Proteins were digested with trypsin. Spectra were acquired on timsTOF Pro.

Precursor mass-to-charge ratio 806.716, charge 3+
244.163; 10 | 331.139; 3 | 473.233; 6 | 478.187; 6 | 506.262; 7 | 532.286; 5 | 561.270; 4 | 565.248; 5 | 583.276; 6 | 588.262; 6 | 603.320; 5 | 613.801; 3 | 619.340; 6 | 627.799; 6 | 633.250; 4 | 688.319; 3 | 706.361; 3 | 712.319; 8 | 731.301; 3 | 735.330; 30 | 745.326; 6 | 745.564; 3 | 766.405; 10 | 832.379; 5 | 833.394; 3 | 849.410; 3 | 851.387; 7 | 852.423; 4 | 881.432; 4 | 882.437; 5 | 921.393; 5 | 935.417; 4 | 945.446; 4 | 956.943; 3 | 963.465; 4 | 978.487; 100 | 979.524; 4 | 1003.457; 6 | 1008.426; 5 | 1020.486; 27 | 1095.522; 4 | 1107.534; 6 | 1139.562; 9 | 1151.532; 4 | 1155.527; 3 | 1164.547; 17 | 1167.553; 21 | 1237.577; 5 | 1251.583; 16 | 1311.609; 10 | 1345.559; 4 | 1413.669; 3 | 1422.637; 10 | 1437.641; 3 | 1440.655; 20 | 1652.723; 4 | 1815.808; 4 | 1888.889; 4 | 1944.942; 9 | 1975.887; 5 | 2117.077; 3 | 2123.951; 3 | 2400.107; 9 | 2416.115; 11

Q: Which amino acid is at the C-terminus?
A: K, lysine.

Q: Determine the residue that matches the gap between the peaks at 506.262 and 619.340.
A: Peak-to-peak difference 113.078; matches leucine or isoleucine (L/I), residue mass 113.084.

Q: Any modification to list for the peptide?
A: Yes, the peptide carries carbamidomethylation on C7.

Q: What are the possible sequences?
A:
- FKQQASC(+57.02)LGFSGEPDFIFDPK - almost certain

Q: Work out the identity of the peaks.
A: y(8) 978.49, PDFIFD internal 735.33, b(9) 1020.49, b(10) 1167.55, b(13) 1440.66, y(10) 1164.55, y(11) 1251.58, b(12) 1311.61, y(2) 244.16, y(6) 766.41, b(13)-H2O 1422.64, a(10) 1139.56, b(13)-NH3++ 712.32, y(4) 506.26, b(11)++ 627.80, y(5) 619.34, b(8)-H2O++ 473.23, b(9)-NH3 1003.46, y(9) 1107.53, b(7)-H2O 832.38, b(4) 532.29, b(5) 603.32, y(7) isotope 882.44, y(17)-NH3++ 935.42, b(8) 963.47, y(7) 881.43, b(8)-H2O 945.45, y(16) 1815.81, b(15) 1652.72, y(13)-H2O 1437.64, C(+57.02)LG internal 331.14, b(17)++ 956.94

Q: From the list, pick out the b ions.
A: b4, b5, b8, b9, b10, b11, b12, b13, b15 and b17.

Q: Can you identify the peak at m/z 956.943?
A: The peak at m/z 956.943 is the ion b(17)++, which here means the first 17 residues (FKQQASCLGFSGEPDFI), charge 2+.

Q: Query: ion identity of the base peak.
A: m/z 978.487 = y(8); the last 8 residues (PDFIFDPK), charge 1+.

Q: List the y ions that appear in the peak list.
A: y2, y4, y5, y6, y7, y8, y9, y10, y11 and y16.